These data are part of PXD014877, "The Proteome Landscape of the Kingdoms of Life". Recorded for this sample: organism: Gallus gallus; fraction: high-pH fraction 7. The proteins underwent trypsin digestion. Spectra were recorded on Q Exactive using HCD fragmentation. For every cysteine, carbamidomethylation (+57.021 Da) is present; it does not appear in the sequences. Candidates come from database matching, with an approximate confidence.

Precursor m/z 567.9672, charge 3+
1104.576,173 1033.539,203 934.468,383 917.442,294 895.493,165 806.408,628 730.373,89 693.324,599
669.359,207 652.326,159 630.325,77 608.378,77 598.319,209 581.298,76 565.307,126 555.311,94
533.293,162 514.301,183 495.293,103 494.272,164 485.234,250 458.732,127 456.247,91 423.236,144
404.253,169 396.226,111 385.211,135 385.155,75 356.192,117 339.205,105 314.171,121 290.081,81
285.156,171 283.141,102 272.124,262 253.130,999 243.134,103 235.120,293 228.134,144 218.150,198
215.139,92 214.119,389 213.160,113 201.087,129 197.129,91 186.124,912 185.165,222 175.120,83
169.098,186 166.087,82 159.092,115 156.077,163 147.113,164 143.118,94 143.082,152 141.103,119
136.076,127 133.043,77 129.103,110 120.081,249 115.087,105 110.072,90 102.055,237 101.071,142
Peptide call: NVAAEIAVQLCESVAK (99%)
Modified residues: only the fixed ones; Formula: C72H124N20O25S; Theoretical neutral mass: 1700.8767 Da; Error: +1.8 ppm; Matched intensity: 61%; Bonds covered: 13 of 15; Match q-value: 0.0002
Peaks accounted for: 186.12 [a2], 806.41 [y7], 693.32 [y6], 214.12 [b2], 934.47 [y8], 917.44 [y8-NH3], 272.12 [int. AAE], 485.23 [b5], 102.06 [imm E], 598.32 [b6], 669.36 [b7], 1033.54 [y9], 218.15 [y2], 1104.58 [y10], 285.16 [b3], 404.25 [y4], 147.11 [y1], 533.29 [y5], 652.33 [b7-NH3], 143.08 [int. AA], 228.13 [int. VQ], 101.07 [imm Q], 385.21 [int. AAEI], 201.09 [int. AE], 458.73 [y8-H2O^2+], 314.17 [int. AEI], 356.19 [b4], 129.10 [y1-H2O], 115.09 [int. AA-CO], 243.13 [int. EI], 215.14 [int. EI-CO], 290.08 [int. CE], 133.04 [imm C(cam)], 581.30 [b6-NH3]